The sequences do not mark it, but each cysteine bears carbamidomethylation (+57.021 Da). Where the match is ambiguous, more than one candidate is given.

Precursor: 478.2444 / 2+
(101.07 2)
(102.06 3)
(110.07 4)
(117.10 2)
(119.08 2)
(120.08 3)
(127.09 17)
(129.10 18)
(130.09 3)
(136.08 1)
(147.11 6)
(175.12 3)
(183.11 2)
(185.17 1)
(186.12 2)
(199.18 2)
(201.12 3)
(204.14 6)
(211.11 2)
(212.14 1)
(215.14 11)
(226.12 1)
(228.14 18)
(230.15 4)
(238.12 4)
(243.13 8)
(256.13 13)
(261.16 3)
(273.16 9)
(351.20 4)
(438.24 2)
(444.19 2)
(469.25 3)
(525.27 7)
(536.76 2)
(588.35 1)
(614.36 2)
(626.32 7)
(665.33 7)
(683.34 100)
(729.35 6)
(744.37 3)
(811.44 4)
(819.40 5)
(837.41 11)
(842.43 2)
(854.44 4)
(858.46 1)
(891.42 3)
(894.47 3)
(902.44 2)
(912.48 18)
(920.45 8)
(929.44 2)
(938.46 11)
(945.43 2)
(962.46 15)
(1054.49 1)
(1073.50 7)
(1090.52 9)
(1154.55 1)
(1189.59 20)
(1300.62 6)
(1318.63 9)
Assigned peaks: 120.08 is imm(F), 129.10 is y1-H2O, 130.09 is y1-NH3, 147.11 is y1, 186.12 is y2-H2O, 204.14 is y2, 211.11 is y4-NH3^2, 256.13 is b2-NH3, 273.16 is b2, 351.20 is y3, 438.24 is y4, 469.25 is parent-H2O^2, 525.27 is y5, 626.32 is y6, 665.33 is y7-H2O, 683.34 is y7, 837.41 is y8-NH3, 854.44 is y8
Proposed peptide: TK[Carbamyl]GTSSFGK
Confidence in the match: probable
Chemical formula: C40H66N12O15 | Error: -2.9 ppm | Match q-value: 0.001 | Species: Homo sapiens

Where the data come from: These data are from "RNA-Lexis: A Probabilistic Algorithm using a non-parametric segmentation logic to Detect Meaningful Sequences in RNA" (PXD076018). The material is from Homo sapiens. The protein sample was treated with trypsin for digestion. Instrument for these spectra: Orbitrap Exploris 480. Note that fragments of known charge are reported as if singly charged.